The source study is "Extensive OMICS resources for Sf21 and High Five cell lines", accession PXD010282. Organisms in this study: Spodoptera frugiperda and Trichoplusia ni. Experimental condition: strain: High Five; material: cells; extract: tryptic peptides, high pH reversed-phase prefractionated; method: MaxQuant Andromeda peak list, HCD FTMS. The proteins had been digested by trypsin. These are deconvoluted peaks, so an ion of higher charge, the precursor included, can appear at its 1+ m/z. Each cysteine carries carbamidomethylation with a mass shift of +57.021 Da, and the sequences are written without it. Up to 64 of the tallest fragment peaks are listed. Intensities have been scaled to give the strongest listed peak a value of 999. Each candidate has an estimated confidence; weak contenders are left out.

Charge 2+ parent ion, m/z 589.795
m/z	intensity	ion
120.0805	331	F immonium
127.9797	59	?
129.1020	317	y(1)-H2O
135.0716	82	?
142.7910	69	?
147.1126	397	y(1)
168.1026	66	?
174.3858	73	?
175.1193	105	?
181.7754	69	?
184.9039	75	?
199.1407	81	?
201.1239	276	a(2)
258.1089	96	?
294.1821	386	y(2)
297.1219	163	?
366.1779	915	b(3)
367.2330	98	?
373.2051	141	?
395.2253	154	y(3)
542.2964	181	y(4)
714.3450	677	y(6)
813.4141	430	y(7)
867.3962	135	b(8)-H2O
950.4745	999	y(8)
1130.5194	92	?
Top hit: DIHVGN(deam)FTFK (98%)
Modifications: deamidation on N6; Chemical formula: C55H79N13O16; Calculated monoisotopic mass: 1177.5768 Da; Share of listed intensity explained: 80%; Cleavages seen: 7 of 9; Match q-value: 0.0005; Precursor neutral mass: 1177.575 Da; Residues the ladder does not order: D1-I2, G5-N6